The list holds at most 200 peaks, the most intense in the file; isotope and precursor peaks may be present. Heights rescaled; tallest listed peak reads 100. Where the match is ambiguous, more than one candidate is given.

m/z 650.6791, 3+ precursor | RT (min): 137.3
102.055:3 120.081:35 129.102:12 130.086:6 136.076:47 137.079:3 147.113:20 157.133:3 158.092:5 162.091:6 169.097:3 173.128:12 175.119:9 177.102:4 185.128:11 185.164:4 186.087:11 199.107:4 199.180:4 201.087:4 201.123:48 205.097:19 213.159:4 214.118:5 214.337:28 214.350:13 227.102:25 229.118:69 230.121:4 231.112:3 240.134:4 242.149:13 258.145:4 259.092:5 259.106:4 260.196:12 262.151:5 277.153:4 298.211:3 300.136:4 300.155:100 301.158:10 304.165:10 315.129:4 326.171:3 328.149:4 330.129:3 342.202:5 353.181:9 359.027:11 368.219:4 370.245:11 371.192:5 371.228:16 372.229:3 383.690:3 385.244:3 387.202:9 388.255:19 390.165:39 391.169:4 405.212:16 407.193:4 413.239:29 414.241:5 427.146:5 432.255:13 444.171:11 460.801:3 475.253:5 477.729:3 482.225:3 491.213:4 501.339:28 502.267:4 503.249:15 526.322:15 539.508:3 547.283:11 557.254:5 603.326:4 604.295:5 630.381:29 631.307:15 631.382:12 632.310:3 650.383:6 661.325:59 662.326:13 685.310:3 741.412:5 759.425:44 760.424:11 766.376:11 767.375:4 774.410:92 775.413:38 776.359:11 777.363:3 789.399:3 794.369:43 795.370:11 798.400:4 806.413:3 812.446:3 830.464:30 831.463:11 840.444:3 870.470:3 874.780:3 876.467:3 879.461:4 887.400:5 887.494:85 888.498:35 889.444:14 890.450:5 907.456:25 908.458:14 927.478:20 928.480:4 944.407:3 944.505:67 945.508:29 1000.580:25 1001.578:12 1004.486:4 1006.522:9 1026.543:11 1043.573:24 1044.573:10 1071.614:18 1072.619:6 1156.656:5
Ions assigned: 147.113 y1 +K, 260.196 y2 +I, 388.255 y3 +Q, 501.339 y4 +I, 630.381 y5 +E, 759.425 y6 +E, 830.464 y7 +A, 944.505 y8 +N, 1043.573 y9 +V, 1156.656 y10 +L, 205.097 b2 +FG, 304.165 b3 +V, 405.212 b4 +T, 502.267 b5 +P, 631.307 b6 +E, 794.369 b7 +Y, 907.456 b8 +L, 1006.522 b9 +V, 129.102 y1-H2O, 130.086 y1-NH3, 370.245 y3-H2O, 371.228 y3-NH3, 741.412 y6-H2O, 812.446 y7-H2O, 927.478 y8-NH3, 1026.543 y9-NH3, 387.202 b4-H2O, 776.359 b7-H2O, 889.444 b8-H2O, 177.102 a2, 766.376 a7, 879.461 a8, 240.134 internal-GVT-H2O, 258.145 internal-GVT, 315.129 internal-NAE, 328.149 internal-TPE, 330.129 internal-AEE, 353.181 internal-EIQ-H2O, 371.192 internal-EIQ, 390.165 internal-PEY, 444.171 internal-NAEE, 491.213 internal-TPEY, 503.249 internal-PEYL, 102.055 immonium E, 120.081 immonium F, 136.076 immonium Y, 137.079 immonium Y iso1, 372.229 y3-NH3 iso1, 391.169 internal-PEY iso1, 631.382 y5 iso1, 632.310 b6 iso1, 760.424 y6 iso1, 767.375 a7 iso1, 777.363 b7-H2O iso1, 795.370 b7 iso1, 831.463 y7 iso1, 890.450 b8-H2O iso1, 908.458 b8 iso1, 928.480 y8-NH3 iso1, 945.508 y8 iso1, 1044.573 y9 iso1
Peptide: FGVTPEYLVNAEEIQIK (confidence 0.99)
PTMs: none
Formula: C90H140N20O28
Monoisotopic mass: 1949.0146 Da
Precursor error: +0.4 ppm
Share of listed intensity explained: 47%
Bond coverage: 15 of 16
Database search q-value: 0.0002
Precursor neutral mass: 1949.015 Da
Order not shown by the fragments: F1-G2

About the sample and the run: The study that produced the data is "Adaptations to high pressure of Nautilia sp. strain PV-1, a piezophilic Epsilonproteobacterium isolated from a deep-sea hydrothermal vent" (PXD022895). The sample analysed here came from Nautilia sp. PV-1. Cells lysed in Laemmli buffer with sonication and urea, SDS-PAGE gel bands trypsin-digested, peptides desalted on a precolumn and separated on a 75 µm nano column; label-free spectral counting on Q Exactive HF with nanoelectrospray. Sample details: strain: PV-1; material: cells; genome: NZ_CP026530. Enzymatic digestion was performed using trypsin. The mass spectrometer was Q Exactive HF.